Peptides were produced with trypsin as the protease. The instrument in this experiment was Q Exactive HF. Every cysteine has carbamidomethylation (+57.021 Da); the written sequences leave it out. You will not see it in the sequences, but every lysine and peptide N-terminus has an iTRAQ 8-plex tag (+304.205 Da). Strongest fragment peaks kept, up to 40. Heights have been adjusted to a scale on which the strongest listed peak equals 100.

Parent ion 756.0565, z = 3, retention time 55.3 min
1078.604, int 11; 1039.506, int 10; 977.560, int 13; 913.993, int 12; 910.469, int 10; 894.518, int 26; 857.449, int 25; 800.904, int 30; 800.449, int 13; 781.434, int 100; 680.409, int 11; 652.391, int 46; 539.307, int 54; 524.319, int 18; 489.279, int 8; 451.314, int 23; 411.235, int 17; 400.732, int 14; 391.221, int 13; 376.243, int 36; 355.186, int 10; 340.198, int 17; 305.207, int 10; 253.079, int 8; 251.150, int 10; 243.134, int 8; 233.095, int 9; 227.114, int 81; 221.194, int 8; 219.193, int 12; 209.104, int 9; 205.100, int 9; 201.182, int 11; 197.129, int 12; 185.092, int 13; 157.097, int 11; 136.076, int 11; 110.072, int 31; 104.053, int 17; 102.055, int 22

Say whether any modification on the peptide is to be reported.
No, none.

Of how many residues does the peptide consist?
Its length is 18 residues.

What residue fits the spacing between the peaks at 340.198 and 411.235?
They sit 71.037 apart, and that matches alanine (A) (residue mass 71.037).

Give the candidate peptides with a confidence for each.
AYIEITTMEDDGVLAIHA
Match confidence: 0.99

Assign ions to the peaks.
781.434 [b4] | 227.114 [y2] | 539.307 [b2] | 652.391 [b3] | 376.243 [b1] | 110.072 [Imm-H] | 894.518 [b5] | 102.055 [Imm-E] | 524.319 [y5] | 104.053 [Imm-M] | 411.235 [y4] | 340.198 [y3] | 977.560 [b6-H2O] | 136.076 [Imm-Y] | 157.097 [int. GV] | 1078.604 [b7-H2O] | 680.409 [y7] | 910.469 [y9] | 251.150 [int. IH] | 1039.506 [y10] | 233.095 [int. TM] | 205.100 [int. TM-CO] | 209.104 [y2-H2O] | 243.134 [int. IE]